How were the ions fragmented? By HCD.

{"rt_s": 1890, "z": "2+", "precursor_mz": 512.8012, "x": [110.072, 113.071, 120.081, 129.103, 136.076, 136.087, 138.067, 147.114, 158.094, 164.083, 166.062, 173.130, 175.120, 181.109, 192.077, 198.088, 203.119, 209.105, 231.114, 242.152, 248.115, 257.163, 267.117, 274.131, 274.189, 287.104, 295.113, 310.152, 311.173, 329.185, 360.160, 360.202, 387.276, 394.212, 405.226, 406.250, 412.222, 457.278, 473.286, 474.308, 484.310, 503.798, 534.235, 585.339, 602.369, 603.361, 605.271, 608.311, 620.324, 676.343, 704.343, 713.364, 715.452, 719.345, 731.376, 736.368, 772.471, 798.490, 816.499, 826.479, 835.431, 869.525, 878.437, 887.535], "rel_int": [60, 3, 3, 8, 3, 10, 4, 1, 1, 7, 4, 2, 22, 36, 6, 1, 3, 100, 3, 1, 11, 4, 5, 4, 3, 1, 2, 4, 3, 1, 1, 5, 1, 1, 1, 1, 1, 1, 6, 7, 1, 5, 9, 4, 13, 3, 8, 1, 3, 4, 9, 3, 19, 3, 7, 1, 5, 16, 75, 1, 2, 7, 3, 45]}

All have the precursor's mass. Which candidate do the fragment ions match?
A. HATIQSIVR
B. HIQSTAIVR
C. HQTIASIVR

Chosen: A (HATIQSIVR). Matched b and y ion counts: 10 for A, 4 for B and 5 for C.

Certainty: firm, 99%
Peak assignments:
  175.120 y1
  274.189 y2
  387.276 y3
  474.308 y4
  602.369 y5
  715.452 y6
  816.499 y7
  887.535 y8
  209.105 b2
  310.152 b3
  158.094 y1-NH3
  257.163 y2-NH3
  457.278 y4-NH3
  585.339 y5-NH3
  798.490 y7-H2O
  869.525 y8-H2O
  405.226 b4-H2O
  203.119 b4-H2O++
  620.324 b6-H2O
  181.109 a2
  503.798 parent-H2O++
  242.152 internal-IQ
  311.173 internal-IQS-H2O
  329.185 internal-IQS
  110.072 imm. H